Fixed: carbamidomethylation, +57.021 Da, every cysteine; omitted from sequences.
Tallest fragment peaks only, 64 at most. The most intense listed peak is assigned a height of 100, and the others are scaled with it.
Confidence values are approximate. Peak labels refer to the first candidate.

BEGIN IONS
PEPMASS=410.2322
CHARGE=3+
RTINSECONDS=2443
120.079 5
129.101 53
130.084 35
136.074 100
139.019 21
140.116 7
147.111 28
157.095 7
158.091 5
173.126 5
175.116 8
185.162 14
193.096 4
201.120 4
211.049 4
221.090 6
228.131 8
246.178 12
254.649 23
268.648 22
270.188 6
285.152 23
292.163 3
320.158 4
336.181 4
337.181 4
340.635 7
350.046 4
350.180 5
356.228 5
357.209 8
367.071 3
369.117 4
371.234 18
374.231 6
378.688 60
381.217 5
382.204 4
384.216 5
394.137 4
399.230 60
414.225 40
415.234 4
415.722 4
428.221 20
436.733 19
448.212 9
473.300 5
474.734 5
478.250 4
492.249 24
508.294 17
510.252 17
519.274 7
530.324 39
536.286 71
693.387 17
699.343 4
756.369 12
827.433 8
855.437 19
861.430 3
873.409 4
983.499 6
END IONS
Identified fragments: y1 147.111, y2 246.178, y3 374.231, y4 473.300, y5 530.324, y6 693.387, y7(2+) 415.722, b2 270.188, b3 399.230, b4 536.286, b4(2+) 268.648, b5 699.343, b5(2+) 350.180, b6 756.369, b6(2+) 378.688, b7 855.437, b7(2+) 428.221, b8 983.499, b8(2+) 492.249, y1-18 129.101, y1-17 130.084, y3-17 357.209, b3-18 381.217, b3-17 382.204, a3 371.234, a4 508.294, GV internal 157.095, YG-28 internal 193.096, YG internal 221.090, VQ internal 228.131, GVQ internal 285.152, YGV internal 320.158, GVQV internal 384.216, YGVQ internal 448.212, imm. Y 136.074
Top hit: RLEHYGVQVK
Est. probability: 99%
Calculated mass: 1227.6724 Da
Precursor mass error: +1.9 ppm
Bonds covered: 8 of 9
Precursor neutral mass: 1227.675 Da

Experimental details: Conditions of this sample: organism: Nicotiana benthamiana. Peptides were produced with trypsin as the protease. Spectra were acquired by HCD fragmentation; the instrument was Orbitrap Exploris 480.